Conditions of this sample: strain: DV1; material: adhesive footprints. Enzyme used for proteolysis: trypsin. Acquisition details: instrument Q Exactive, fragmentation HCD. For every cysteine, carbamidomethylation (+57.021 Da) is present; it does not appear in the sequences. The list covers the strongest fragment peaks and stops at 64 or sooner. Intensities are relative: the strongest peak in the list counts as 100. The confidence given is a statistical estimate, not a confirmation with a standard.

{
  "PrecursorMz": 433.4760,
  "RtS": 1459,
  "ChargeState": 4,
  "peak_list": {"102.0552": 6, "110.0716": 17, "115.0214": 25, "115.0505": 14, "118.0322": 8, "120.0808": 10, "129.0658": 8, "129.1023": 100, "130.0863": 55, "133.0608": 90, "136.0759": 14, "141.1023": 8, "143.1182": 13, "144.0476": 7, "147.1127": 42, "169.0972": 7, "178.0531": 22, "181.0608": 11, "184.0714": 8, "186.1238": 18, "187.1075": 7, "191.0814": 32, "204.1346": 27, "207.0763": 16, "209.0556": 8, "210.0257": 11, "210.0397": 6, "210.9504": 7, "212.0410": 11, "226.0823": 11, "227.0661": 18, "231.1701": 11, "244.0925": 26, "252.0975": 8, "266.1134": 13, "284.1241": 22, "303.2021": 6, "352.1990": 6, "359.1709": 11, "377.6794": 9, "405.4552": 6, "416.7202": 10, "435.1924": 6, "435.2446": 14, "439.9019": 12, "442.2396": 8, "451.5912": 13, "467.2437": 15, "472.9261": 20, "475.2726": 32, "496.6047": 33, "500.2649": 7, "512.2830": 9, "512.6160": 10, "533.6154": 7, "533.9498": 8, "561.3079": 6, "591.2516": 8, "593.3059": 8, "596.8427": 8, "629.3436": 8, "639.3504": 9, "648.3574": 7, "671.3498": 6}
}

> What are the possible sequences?
DQAVRDLTERPM(ox)VGK
Confidence in the match: 98%
Other contenders: nothing close

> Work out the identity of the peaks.
y1 (147.1127), y2 (204.1346), y3 (303.2021), y6(2+) (352.1990), y7(2+) (416.7202), y8(2+) (467.2437), y11(3+) (439.9019), y12(3+) (472.9261), y13(3+) (496.6047), b2 (244.0925), y1-18 (129.1023), y1-17 (130.0863), y2-18 (186.1238), y2-17 (187.1075), y8-64(2+) (435.2446), b2-18 (226.0823), b2-17 (227.0661), int(AVRD) (442.2396), int(RPM(ox)V) (500.2649), Imm-E (102.0552)

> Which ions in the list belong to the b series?
b2.